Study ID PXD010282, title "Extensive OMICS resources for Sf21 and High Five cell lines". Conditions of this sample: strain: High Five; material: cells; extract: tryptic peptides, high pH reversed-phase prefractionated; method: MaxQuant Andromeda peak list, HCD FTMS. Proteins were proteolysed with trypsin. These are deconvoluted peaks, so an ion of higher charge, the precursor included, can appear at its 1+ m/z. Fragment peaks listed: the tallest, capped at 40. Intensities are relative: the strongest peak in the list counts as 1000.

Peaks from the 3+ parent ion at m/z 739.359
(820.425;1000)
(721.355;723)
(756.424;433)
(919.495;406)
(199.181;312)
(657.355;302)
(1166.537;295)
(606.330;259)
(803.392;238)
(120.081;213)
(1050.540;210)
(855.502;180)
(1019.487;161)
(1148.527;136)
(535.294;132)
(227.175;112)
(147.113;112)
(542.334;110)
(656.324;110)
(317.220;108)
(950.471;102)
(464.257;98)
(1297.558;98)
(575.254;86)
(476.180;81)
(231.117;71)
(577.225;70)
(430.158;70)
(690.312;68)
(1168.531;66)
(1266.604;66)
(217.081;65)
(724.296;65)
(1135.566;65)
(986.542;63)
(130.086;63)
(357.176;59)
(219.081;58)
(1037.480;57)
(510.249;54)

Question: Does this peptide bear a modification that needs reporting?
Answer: Yes, the following: oxidation on M18.

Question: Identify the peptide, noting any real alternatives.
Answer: LIGADADFFSEMVVDAAM(ox)AVK
Estimated probability: 0.99
Other candidates: -

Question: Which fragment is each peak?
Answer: 147.113 is y(1); 317.220 is y(3); 464.257 is y(4); 535.294 is y(5); 606.330 is y(6); 721.355 is y(7); 820.425 is y(8); 919.495 is y(9); 1050.540 is y(10); 1266.604 is y(12); 227.175 is b(2); 656.324 is b(7); 803.392 is b(8); 950.471 is b(9); 1037.480 is b(10); 1166.537 is b(11); 1297.558 is b(12); 130.086 is y(1)-NH3; 542.334 is y(6)-CH4SO; 657.355 is y(7)-CH4SO; 756.424 is y(8)-CH4SO; 986.542 is y(10)-CH4SO; 1019.487 is b(10)-H2O; 1148.527 is b(11)-H2O; 199.181 is a(2); 217.081 is internal SE; 219.081 is internal AM(ox); 231.117 is internal MV; 357.176 is internal IGAD; 120.081 is immonium F

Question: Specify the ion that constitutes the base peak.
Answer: m/z: 820.425 | Ion: y(8) | Description: the last 8 residues (VDAAMAVK), charge 1+